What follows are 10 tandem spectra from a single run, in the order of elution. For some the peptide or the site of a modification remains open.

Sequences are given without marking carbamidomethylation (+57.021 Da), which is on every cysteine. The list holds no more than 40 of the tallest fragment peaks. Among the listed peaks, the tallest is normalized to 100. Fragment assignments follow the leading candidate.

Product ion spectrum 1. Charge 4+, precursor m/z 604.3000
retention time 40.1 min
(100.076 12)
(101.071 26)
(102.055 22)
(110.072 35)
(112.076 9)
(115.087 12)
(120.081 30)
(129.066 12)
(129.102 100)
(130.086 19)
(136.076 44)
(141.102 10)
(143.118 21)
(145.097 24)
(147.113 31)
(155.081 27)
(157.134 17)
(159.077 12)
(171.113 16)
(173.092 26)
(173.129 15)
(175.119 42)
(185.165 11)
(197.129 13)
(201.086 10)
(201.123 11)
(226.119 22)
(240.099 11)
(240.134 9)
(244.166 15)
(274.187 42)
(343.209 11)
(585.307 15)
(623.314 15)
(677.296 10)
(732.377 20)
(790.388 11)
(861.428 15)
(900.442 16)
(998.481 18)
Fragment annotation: y1 +R 175.119, y2 +V 274.187, y5 +QCD 677.296, y6 +I 790.388, y7 +A 861.428, y8 +H 998.481, y16++ 900.442, b2 +AT 173.092, b2-H2O 155.081, b3-H2O 226.119, a2 145.097, Imm-Q 101.071, Imm-E 102.055, Imm-H 110.072
Sequences that fit:
  ATAEQ(deam)ISSQTGNKVHAIQCDVR (possible)
  ATAEQISSQTGNKVHAIQCDVR at M+1 (unlikely)

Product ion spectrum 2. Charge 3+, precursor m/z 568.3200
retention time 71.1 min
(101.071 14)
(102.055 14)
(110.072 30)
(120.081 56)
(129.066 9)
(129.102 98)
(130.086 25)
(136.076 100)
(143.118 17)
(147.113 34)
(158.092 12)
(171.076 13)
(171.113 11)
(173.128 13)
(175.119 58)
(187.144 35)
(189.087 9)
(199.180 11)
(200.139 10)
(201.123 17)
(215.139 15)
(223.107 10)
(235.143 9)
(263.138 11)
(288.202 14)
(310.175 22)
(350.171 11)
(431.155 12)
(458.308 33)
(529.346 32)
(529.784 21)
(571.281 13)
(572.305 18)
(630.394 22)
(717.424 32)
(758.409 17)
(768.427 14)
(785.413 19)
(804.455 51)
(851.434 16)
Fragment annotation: y1 +R 175.119, y2 +L 288.202, y4 +GL 458.308, y5 +A 529.346, y6 +T 630.394, y7 +S 717.424, y8 +S 804.455, b2 +TL 215.139, b8 785.413, y1-NH3 158.092, a2 187.144, Imm-E 102.055
Sequences that fit:
  TLKAENAGLSSTAGLLR at M+1 (probable)
Bond coverage: 9 of 16
Protein match: Transcription factor JunB (JUNB, P17275)
Position in protein: 302-318
Stretches of unproven order: T1-L2, K3-G8, G14-L15

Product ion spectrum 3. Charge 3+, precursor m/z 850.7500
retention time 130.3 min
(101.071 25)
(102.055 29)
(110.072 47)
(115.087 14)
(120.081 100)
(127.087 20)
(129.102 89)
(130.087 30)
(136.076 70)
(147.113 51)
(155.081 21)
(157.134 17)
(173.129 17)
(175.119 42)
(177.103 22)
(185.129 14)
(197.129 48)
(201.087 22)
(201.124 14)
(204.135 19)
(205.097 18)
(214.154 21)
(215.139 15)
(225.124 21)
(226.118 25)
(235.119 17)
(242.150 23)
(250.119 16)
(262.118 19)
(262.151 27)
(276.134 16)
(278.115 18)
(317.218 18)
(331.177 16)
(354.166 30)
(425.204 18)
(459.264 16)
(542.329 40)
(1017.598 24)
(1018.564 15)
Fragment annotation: y1 +K 147.113, y2 +G 204.135, y3 +L 317.218, y5 +PQ 542.329, y10 1017.598, b2 +QL 242.150, y1-H2O 129.102, y1-NH3 130.087, b2-NH3 225.124, b3-NH3 354.166, b4-NH3 425.204, a1 101.071, a2 214.154, internal-AL-CO 157.134, internal-AL 185.129, internal-EA 201.087, internal-PQ 226.118, internal-PH 235.119, internal-NF 262.118, internal-FQ 276.134, Imm-E 102.055, Imm-H 110.072, Imm-F 120.081
Sequences that fit:
  QLEALENDNFQDDPHAGLPQLGK at M+1 (probable)
Bond coverage: 6 of 22
Protein match: Zinc finger HIT domain-containing protein 1 (ZNHIT1, O43257)
Position in protein: 31-53
Stretches of unproven order: Q1-L2, E3-D13, P14-L18, P19-Q20

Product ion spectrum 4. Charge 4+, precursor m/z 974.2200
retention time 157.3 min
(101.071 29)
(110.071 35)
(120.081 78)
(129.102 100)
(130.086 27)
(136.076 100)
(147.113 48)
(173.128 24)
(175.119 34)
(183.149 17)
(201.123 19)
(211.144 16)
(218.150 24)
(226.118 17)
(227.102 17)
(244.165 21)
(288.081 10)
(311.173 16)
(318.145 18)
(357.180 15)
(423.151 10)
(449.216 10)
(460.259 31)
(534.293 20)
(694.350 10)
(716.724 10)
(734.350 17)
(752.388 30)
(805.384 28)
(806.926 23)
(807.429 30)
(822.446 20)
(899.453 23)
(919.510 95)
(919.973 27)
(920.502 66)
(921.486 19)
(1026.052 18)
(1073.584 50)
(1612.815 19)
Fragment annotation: y1 +R 175.119, y8 822.446, y9 +P 919.510, y9++ 460.259, y15++ 806.926, y17++ +PE 919.973, y20++ +PPL 1073.584, b3 +GDD 288.081, internal-PL-CO 183.149, internal-PL 211.144, internal-PE 227.102, internal-PGY 318.145, internal-PPLPE 534.293, internal-PGYFTK 694.350, Imm-Q 101.071, Imm-H 110.071, Imm-F 120.081, Imm-Y 136.076, y15++ iso1 807.429
Sequences that fit:
  GDDYFNYNVQQTSTNPPLPEPGYFTKPPIAAHASR at M+1 (possible)

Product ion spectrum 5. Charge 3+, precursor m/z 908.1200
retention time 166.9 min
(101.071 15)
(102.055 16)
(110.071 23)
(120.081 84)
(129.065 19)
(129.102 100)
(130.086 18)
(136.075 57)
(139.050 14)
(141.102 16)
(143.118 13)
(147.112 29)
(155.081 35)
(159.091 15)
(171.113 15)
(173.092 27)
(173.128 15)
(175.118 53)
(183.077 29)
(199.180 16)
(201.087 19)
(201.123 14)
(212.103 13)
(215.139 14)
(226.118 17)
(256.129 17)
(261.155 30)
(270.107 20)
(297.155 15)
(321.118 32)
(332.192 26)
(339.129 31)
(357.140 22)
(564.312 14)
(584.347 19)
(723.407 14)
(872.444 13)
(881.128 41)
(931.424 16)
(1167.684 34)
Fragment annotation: y1 +K 147.112, y2 +N 261.155, y3 +A 332.192, y10 1167.684, y10++ 584.347, b2 +EA 201.087, y1-H2O 129.102, y1-NH3 130.086, b2-H2O 183.077, b3-H2O 270.107, b4-H2O 357.140, a1 102.055, a2 173.092, Imm-Q 101.071, Imm-F 120.081
Sequences that fit:
  EASSVSDFNQNFEVPNRIIEIANK at M+1 (possible)
  EASSVSDFN(deam)QNFEVPNRIIEIANK (unlikely)
  EASSVSDFNQN(deam)FEVPNRIIEIANK (unlikely)

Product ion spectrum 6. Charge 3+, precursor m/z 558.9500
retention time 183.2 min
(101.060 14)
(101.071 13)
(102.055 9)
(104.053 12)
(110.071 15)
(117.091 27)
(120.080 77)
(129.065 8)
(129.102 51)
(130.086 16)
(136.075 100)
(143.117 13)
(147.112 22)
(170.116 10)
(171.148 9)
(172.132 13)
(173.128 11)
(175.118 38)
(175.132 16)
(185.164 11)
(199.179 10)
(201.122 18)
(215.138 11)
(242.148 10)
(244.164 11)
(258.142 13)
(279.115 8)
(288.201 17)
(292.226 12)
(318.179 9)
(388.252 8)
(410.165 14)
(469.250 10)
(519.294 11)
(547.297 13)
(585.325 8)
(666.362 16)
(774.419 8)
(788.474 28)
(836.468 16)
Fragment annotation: y1 +K 147.112, y3 +LQ 388.252, y4 +M 519.294, y5 +F 666.362, y7 +GL 836.468, y1-H2O 129.102, y1-NH3 130.086, y2-NH3 258.142, a1 101.071, internal-LQ 242.148, internal-FM 279.115, internal-GLF 318.179, Imm-M 104.053, Imm-F 120.080, Imm-Y 136.075
Sequences that fit:
  QASGTMVYGLFMLQK at M+1 (probable)
Bond coverage: 5 of 14
Protein match: Myeloid cell nuclear differentiation antigen (MNDA, P41218)
Position in protein: 315-329
Stretches of unproven order: Q1-Y8, G9-L10, L13-Q14

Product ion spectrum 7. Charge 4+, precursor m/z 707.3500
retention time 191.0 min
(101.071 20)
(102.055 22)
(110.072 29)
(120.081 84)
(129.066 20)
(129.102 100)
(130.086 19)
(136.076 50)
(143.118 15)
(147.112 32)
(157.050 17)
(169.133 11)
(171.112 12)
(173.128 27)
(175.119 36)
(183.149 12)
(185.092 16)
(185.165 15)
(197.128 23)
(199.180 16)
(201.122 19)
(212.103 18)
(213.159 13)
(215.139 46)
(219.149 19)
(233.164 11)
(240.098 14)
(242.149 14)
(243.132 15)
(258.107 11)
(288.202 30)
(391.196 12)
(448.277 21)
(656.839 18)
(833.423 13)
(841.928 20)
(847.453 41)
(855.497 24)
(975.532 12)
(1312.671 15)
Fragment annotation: y1 +R 175.119, y2 +L 288.202, y7 847.453, y8 +K 975.532, y11 +SSY 1312.671, y11++ 656.839, y14++ +EQI 841.928, b2 +EL 243.132, y14-NH3++ 833.423, a1 102.055, a2 215.139, Imm-Q 101.071, Imm-Y 136.076
Sequences that fit:
  ELTTEIDN(deam)NIEQISSYKSEITELR (possible)
  ELTTEIDNN(deam)IEQISSYKSEITELR (possible)
Protein match: Keratin, type I cytoskeletal 10 (KRT10, P13645)
Position in protein: 346-369

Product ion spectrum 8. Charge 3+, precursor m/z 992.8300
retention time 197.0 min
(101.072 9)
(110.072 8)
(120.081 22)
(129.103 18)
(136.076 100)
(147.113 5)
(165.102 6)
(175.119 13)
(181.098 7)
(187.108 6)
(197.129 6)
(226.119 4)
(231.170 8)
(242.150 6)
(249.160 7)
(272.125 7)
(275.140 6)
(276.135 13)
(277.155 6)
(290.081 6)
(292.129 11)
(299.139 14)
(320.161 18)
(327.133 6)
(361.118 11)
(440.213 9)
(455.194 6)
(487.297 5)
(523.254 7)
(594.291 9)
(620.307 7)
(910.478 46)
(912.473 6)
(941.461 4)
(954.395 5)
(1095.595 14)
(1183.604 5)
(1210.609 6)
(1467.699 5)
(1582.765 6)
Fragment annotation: y1 +R 175.119, y4 +AQI 487.297, y7 +PYY 910.478, y9 +GK 1095.595, y10 +D 1210.609, y12 +EQ 1467.699, y13 +D 1582.765, y16++ +SVI 941.461, b3 +GVY 320.161, a2 129.103, internal-VS 187.108, internal-QI 242.150, internal-GDV 272.125, internal-YQ 292.129, internal-YY-CO 299.139, internal-YY 327.133, internal-YYQ 455.194, Imm-Q 101.072, Imm-Y 136.076
Sequences that fit:
  GVYYQIGDVVSVIDEQDGKPYYAQIR at M+1 (probable)
Bond coverage: 9 of 25
Protein match: GATA zinc finger domain-containing protein 1 (GATAD1, Q8WUU5)
Position in protein: 146-171
Stretches of unproven order: G1-Y3, Y4-V10, S11-I13, E15-Q16, G18-K19, P20-Y22, A23-I25

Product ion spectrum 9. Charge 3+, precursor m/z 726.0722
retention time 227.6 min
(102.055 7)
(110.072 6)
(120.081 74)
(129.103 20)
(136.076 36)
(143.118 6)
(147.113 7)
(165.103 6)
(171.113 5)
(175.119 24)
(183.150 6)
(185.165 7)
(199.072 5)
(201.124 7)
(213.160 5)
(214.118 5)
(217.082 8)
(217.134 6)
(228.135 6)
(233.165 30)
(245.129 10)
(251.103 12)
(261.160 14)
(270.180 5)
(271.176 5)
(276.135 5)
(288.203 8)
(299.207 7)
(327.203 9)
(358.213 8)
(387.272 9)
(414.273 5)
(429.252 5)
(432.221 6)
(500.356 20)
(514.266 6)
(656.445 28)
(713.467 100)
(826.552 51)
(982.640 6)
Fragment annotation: y1 +R 175.119, y2 +L 288.203, y3 +V 387.272, y4 +I 500.356, y6 +GV 656.445, y7 +G 713.467, y8 +L 826.552, y10 +GV 982.640, b2 +FI 261.160, y2-NH3 271.176, b5-H2O 514.266, a2 233.165, internal-LG-CO 143.118, internal-LG 171.113, internal-VL-CO 185.165, internal-SE-H2O 199.072, internal-IS 201.124, internal-VL 213.160, internal-GGV 214.118, internal-SE 217.082, internal-PF-CO 217.134, internal-LGG 228.135, internal-PF 245.129, internal-GVL 270.180, internal-GVLG 327.203, internal-PFL 358.213, internal-PFLA 429.252, Imm-E 102.055, Imm-F 120.081
Sequences that fit:
  FISSPFLASEDGVLGGVIVLR (probable)
Bond coverage: 9 of 20
Protein match: Threonine aspartase 1 (TASP1, Q9H6P5)
Position in protein: 327-347
Stretches of unproven order: F1-I2, S3-D11, G12-V13, G16-V17

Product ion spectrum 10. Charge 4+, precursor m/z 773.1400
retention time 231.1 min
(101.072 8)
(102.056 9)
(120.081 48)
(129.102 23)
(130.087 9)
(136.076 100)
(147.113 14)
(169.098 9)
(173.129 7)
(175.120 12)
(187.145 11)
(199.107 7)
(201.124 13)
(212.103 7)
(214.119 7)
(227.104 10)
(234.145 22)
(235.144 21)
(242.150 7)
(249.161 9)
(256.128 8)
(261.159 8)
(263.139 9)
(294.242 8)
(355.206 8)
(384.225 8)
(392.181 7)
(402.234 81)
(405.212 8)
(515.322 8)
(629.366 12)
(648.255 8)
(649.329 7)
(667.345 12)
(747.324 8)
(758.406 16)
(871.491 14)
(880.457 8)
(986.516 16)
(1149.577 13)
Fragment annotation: y1 +K 147.113, y2 +S 234.145, y4 +PA 402.234, y5 +L 515.322, y6 +N 629.366, y7 +E 758.406, y8 +L 871.491, y9 +D 986.516, y10 +Y 1149.577, b2 +VY 263.139, b6 667.345, b8 +VN 880.457, y1-H2O 129.102, y1-NH3 130.087, y4-H2O 384.225, y5-H2O++ 249.161, b6-H2O 649.329, a2 235.144, internal-PA 169.098, internal-SL-CO 173.129, internal-PE-CO 199.107, internal-SL 201.124, internal-NP 212.103, internal-VN 214.119, internal-PE 227.104, internal-PAS 256.128, internal-FL 261.159, internal-LYD 392.181, internal-GSFL 405.212, Imm-E 102.056, Imm-F 120.081, Imm-Y 136.076
Sequences that fit:
  VYGSFLVNPESGYN(deam)VSLLYDLENLPASK (likely)
  VYGSFLVNPESGYNVSLLYDLENLPASK at M+1 (unlikely)
  VYGSFLVN(deam)PESGYNVSLLYDLENLPASK (unlikely)
Protein match: Actin-related protein 2/3 complex subunit 2 (ARPC2, O15144)
Position in protein: 79-106

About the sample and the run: Biological source: Homo sapiens. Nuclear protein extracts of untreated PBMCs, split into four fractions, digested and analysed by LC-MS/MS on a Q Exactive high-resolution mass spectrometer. Recorded for this sample: material: peripheral blood mononuclear cells; treatment: untreated control; extract: nuclear proteins; method: Q Exactive LC-MS/MS. Proteins were digested with trypsin. Fragmentation technique: HCD.